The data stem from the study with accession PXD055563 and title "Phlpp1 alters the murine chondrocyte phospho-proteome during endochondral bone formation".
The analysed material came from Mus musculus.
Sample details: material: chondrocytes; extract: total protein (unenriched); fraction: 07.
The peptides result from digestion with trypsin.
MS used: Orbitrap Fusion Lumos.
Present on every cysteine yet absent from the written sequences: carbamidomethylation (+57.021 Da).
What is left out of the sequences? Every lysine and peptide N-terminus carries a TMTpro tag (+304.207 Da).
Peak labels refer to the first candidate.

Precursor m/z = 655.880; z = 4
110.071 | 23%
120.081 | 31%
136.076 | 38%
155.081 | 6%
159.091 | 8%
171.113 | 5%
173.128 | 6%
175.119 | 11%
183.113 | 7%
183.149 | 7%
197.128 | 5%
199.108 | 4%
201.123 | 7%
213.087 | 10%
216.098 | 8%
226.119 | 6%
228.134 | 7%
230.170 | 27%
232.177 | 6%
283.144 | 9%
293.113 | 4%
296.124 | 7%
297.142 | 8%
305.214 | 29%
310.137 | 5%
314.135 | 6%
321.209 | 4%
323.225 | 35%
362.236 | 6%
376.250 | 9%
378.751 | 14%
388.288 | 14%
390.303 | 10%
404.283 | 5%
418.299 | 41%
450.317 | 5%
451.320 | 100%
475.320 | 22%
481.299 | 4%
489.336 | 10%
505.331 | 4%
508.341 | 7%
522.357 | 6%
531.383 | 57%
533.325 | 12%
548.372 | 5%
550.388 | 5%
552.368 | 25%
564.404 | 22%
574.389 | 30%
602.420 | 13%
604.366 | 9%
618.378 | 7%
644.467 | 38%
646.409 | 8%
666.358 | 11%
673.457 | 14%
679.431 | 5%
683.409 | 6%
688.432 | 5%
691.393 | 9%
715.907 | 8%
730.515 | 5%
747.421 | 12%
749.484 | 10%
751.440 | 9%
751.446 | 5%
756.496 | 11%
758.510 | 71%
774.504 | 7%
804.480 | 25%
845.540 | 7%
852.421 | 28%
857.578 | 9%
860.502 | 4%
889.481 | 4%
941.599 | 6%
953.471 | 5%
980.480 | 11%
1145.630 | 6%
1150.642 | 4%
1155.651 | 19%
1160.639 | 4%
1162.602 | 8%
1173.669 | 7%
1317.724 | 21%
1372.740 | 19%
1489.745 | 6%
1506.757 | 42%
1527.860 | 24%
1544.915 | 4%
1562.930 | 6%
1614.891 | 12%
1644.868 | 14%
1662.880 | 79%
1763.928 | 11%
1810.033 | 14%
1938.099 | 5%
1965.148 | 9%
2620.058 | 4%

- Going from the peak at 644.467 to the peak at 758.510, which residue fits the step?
  gap=114.043; residue=asparagine (N); residue mass=114.043

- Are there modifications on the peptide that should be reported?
  No modification to report.

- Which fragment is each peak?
  y1	451.320
y2	552.368
y3	683.409
y12	1662.880
y13	1763.928
b1	418.299
b2	531.383
b3	644.467
b4	758.510
b5	857.578
b14	1810.033
b15	1938.099
y12-18	1644.868
b6-17	941.599
a1	390.303
a4	730.515
internal PTVRPD	666.358
cleaved tag	305.214

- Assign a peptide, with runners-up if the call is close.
  1) LLLNVTPTVRPDADQMTK | 99%

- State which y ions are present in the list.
  y1, y2, y3, y12 and y13.

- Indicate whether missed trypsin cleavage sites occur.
  No.

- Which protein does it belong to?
  SCY1-like protein 2 (Scyl2, Q8CFE4), residues 306 to 323.